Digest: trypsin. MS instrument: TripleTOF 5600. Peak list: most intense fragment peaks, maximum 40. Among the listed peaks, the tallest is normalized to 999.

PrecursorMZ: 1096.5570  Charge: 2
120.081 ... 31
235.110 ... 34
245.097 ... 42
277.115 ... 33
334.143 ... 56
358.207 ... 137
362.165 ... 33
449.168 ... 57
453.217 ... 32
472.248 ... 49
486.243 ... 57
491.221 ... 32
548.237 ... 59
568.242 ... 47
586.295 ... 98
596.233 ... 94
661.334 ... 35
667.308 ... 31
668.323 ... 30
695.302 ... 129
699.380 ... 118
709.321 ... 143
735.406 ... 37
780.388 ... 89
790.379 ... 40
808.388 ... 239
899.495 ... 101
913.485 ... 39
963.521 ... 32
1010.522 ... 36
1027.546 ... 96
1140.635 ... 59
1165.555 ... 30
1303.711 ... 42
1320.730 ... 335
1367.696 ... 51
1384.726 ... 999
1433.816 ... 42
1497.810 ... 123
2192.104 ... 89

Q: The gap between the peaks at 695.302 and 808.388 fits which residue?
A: gap=113.086; residue=leucine or isoleucine (L/I); residue mass=113.084

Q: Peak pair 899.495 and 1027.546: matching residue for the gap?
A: The gap amounts to 128.051; the matching residue is glutamine (Q) at residue mass 128.059.

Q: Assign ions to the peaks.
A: 120.081 -> immonium F; 245.097 -> int PM[Oxidation]; 358.207 -> y3; 362.165 -> b3; 449.168 -> int DFEG; 472.248 -> y4; 491.221 -> b4; 548.237 -> b5; 586.295 -> y5; 667.308 -> a6; 695.302 -> b6; 699.380 -> y6; 780.388 -> a7; 790.379 -> b7-H2O; 808.388 -> b7; 899.495 -> y8; 1010.522 -> y9-NH3; 1027.546 -> y9; 1140.635 -> y10; 1165.555 -> b10; 1320.730 -> y12-CH4SO; 1367.696 -> y12-NH3; 1384.726 -> y12; 1433.816 -> y13-CH4SO; 1497.810 -> y13; 2192.104 -> p

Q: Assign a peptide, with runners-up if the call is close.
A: VDFEGFLPM[Oxidation]LQSIINNPNK
Confidence: 98%
Other possibilities: n/a

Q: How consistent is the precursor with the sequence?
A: The calculated m/z is 1096.5564, so the error is +0.5 ppm.